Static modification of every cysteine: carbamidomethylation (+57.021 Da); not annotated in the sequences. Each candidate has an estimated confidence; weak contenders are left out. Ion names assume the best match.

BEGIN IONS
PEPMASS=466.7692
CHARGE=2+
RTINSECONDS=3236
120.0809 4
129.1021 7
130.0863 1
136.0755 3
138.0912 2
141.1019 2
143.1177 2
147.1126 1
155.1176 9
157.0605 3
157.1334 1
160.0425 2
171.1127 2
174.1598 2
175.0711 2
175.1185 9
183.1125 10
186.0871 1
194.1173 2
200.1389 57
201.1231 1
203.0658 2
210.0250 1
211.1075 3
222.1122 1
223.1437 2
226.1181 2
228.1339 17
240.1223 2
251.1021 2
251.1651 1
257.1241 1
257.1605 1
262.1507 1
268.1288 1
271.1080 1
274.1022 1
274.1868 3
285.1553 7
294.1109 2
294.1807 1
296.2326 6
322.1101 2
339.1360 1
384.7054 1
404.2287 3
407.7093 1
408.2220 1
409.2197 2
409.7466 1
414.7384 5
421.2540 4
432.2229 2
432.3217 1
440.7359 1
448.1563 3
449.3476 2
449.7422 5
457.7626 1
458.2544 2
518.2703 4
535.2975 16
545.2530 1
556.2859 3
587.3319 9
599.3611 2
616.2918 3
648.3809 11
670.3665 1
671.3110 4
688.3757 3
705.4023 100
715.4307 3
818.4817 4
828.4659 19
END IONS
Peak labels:
705.40	y6
200.14	a2
228.13	b2
535.30	y4
648.38	y5
175.12	y1
285.16	b3
421.25	y3
120.08	imm. F
818.48	y7
518.27	y4-NH3
274.19	y2
211.11	b2-NH3
404.23	y3-NH3
688.38	y6-NH3
143.12	LG-CO internal
432.22	GLNF internal
171.11	LG internal
458.25	precursor-NH3++
257.16	a3
457.76	precursor-H2O++
268.13	b3-NH3
409.75	y7++
Candidate sequences: {"NLGLNFVR": 0.70, "anything else": 0.30}
Probably co-isolated: KDTAEAIDFFSR, charge 3, m/z 467.23; its peaks: y2 262.15, y3 409.22, b5 545.25, y4 556.29, b6 616.29, y5 671.31

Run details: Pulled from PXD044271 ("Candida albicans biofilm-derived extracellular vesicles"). Sampled organism(s): Candida albicans. The sample: strain: SC5314; material: biofilm-derived extracellular vesicles; medium: RPMI 1640 with HEPES; time: 48 h biofilm growth. Digestion enzyme: trypsin. Which instrument? Q Exactive HF.